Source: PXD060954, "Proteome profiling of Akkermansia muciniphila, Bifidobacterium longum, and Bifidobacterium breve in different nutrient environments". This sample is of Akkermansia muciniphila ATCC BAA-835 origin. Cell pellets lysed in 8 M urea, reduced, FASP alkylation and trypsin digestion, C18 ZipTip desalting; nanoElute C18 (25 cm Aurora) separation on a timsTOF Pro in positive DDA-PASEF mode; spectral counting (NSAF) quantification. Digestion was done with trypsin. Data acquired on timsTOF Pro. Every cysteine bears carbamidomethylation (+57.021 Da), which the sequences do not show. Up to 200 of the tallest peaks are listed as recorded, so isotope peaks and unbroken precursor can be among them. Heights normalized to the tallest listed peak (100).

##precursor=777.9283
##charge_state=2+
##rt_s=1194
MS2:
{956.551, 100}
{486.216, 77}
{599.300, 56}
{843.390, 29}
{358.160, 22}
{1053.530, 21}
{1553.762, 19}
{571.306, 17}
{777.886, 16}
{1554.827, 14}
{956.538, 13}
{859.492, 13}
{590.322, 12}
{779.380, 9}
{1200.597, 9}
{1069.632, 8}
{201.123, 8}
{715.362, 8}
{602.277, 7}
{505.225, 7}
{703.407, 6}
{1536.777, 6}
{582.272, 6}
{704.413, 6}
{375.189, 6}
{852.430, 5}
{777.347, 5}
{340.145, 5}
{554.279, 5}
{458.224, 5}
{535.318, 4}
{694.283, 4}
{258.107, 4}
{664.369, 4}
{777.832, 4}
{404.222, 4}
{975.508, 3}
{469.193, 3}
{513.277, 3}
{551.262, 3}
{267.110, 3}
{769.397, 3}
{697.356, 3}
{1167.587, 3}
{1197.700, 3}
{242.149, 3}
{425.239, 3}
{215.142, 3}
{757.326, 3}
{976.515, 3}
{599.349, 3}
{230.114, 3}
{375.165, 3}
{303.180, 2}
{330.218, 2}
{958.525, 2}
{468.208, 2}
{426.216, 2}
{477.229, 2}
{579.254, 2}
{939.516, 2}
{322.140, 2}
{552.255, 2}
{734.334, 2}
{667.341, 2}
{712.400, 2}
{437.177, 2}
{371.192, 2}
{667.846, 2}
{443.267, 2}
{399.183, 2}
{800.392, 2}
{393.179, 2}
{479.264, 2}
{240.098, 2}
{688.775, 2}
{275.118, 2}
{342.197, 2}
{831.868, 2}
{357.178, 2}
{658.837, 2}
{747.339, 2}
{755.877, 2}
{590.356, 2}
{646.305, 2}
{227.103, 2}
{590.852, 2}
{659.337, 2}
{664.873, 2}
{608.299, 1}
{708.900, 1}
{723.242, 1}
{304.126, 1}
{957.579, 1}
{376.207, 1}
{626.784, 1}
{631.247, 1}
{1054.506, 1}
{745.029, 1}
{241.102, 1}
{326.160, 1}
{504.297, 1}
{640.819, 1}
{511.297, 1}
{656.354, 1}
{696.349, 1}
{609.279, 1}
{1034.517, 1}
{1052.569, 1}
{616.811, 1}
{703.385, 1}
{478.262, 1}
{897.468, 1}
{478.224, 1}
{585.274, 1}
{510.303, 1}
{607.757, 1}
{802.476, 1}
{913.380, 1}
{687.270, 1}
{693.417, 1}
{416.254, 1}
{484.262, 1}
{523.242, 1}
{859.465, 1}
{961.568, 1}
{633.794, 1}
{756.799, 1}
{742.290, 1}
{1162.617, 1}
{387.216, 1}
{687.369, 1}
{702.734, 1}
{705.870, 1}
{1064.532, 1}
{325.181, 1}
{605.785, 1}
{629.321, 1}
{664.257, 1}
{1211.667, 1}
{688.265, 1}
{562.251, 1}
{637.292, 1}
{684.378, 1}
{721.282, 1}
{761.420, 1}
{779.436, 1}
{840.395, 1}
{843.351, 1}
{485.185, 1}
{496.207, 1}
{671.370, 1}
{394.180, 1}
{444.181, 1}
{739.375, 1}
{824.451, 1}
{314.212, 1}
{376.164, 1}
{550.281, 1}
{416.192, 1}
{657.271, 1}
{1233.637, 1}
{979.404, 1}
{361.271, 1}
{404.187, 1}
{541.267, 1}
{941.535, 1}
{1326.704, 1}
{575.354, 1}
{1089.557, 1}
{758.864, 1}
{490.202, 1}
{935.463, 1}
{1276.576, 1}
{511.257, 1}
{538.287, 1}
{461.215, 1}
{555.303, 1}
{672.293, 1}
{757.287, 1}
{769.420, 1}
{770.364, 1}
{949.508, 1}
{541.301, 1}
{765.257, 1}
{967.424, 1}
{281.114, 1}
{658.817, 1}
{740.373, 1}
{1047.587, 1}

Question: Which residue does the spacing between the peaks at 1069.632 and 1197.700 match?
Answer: The peaks are 128.068 apart, matching glutamine (Q) with residue mass 128.059.

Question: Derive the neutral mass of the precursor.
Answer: Subtract 1.00728 from the m/z and multiply the result by 2: 1553.842 Da.

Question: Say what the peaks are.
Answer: 303.180: y2 +QR; 404.222: y3 +T; 590.322: y5 +SV; 703.407: y6 +L; 802.476: y7 +V; 859.492: y8 +G; 956.551: y9 +P; 1069.632: y10 +I; 535.318: y10^2; 1197.700: y11 +Q; 599.349: y11^2; 358.160: b3 +DIE; 486.216: b4 +Q; 599.300: b5 +I; 696.349: b6 +P; 852.430: b8 +GV; 1052.569: b10 +LS; 939.516: y9-NH3; 340.145: b3-H2O; 468.208: b4-H2O; 469.193: b4-NH3; 582.272: b5-NH3; 201.123: a2; 458.224: a4; 571.306: a5; 824.451: a8; 769.420: precursor-NH3^2; 230.114: TQ internal; 240.098: EQ-H2O internal; 242.149: QI internal; 258.107: EQ internal; 371.192: IEQ internal; 704.413: y6 isotope

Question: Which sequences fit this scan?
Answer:
* DIEQIPGVLSVTQR: high
Likely interfering peptide: GYTAWDPTSPAFIK, 2+, precursor 777.38. Ions: 322.140: b3; 575.354: y5; 579.254: b5; 694.283: b6; 975.508: y9